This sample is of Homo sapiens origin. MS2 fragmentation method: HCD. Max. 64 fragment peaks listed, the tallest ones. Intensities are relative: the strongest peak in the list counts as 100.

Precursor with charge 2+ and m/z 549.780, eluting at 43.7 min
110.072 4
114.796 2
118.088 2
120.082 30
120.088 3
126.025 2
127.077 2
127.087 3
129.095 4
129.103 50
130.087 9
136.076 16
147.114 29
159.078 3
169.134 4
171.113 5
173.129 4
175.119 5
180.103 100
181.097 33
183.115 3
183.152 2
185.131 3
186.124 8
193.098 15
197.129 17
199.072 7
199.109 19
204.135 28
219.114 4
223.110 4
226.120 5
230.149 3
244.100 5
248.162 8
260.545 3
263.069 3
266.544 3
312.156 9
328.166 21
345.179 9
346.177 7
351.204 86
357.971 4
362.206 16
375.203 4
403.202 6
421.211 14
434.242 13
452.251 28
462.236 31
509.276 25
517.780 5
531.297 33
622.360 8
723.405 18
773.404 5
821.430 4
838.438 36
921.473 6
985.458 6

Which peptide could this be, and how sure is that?
LM[+15.9949]DTLFNTK - almost certain

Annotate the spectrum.
mz,ion
120.08,immonium F
129.10,y1-H2O
130.09,y1-NH3
147.11,y1
197.13,b2-CH4SO
230.15,y2-H2O
248.16,y2
312.16,b3-CH4SO
345.18,y3-NH3
362.21,y3
375.20,int LFN
509.28,y4
517.78,parent-CH4SO^2
622.36,y5
723.41,y6
838.44,y7
921.47,y8-CH4SO

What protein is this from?
Septin-6 (SEPTIN6, Q14141), residues 58 to 66; the same sequence is also encoded elsewhere (other genes: 1).

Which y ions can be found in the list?
y1, y2, y3, y4, y5, y6 and y7.